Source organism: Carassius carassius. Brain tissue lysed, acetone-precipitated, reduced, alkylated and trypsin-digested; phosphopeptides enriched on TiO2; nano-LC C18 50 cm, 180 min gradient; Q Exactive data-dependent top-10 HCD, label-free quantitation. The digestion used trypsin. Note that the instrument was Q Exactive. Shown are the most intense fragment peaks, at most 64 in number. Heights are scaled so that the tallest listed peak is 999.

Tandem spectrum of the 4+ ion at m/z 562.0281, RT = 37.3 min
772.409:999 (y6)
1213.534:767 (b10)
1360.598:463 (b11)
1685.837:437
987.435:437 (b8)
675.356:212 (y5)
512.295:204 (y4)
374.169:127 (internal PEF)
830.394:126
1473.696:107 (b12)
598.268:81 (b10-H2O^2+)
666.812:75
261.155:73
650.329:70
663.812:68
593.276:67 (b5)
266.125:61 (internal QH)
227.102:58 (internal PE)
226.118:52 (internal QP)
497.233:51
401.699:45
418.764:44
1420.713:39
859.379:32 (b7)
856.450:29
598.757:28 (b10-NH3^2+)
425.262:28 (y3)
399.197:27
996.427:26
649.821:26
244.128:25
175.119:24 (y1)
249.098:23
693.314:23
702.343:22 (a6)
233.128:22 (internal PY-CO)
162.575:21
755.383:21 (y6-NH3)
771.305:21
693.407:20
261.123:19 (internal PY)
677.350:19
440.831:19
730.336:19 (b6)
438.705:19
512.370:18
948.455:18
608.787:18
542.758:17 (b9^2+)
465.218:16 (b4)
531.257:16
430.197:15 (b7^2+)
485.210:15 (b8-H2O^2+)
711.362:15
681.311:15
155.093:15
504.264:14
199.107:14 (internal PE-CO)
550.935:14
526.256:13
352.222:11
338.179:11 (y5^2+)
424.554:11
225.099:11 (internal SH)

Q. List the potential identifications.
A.
* AQQHQHEQPEFIPYSHLR (secure)

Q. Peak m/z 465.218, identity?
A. The peak at m/z 465.218 is b4: the first 4 residues (AQQH), charge 1+.

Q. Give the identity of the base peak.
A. The peak at m/z 772.409 belongs to y6, i.e. the last 6 residues (PYSHLR), charge 1+.

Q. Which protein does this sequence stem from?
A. Cytochrome c oxidase subunit (LOC113093779, A0A6P6P2Y7, Carassius auratus), residues 61 to 78; number of other genes with the same peptide: 1.

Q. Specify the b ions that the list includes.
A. b4, b5, b6, b7, b8, b9, b10, b11 and b12.